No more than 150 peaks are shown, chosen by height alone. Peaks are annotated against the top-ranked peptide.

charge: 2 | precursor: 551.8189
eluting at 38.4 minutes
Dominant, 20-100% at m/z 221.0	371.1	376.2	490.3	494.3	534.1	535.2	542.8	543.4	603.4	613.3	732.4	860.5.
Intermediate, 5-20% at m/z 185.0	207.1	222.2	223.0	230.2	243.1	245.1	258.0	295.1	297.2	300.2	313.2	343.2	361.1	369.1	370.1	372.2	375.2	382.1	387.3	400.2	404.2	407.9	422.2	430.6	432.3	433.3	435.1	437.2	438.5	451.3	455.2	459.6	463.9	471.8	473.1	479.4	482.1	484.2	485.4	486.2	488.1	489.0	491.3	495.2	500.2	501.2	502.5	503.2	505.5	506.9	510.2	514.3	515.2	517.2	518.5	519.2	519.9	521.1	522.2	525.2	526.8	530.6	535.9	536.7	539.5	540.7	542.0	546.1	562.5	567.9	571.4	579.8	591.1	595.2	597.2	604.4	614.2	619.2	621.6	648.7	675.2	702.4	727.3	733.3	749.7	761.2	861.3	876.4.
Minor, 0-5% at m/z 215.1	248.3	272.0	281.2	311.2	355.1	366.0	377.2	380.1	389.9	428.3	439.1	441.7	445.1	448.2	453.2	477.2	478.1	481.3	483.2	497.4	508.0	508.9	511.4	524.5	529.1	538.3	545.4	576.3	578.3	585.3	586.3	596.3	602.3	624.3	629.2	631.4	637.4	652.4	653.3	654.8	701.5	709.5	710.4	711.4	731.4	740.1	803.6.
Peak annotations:
* 215.1 = a2+
* 243.1 = b2+
* 300.2 = b3+
* 371.1 = b4+
* 372.2 = b4+ 13C
* 376.2 = y1+
* 377.2 = y1+ 13C
* 490.3 = y2+
* 491.3 = y2+ 13C
* 500.2 = b5+
* 501.2 = b5+ 13C
* 542.8 = prec-H2O++
* 603.4 = y3+
* 604.4 = y3+ 13C
* 613.3 = b6+
* 614.2 = b6+ 13C
* 727.3 = b7+
* 732.4 = y4+
* 733.3 = y4+ 13C
* 860.5 = y6+
Peptide candidates:
1. LEGAEINK(tmt), 0.99
Mods: a TMT 6/10/11-plex tag on K8
Chemical formula: C45[13C]4H84N11[15N]O16
Monoisotopic mass: 1101.6233 Da
Intensity explained: 30%
Observed mass: 1101.623 Da

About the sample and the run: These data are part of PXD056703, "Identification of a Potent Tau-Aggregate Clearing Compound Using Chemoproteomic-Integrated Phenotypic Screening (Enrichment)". The sample is from Homo sapiens. The sample: strain: SH-SY5Y; material: cell lysate; extract: streptavidin enrichment of probe-labelled proteins. Digest: trypsin. The measurements used Orbitrap Fusion Lumos as the mass spectrometer and CID for fragmentation. Fragment masses are of low resolution, good to about 0.5 m/z.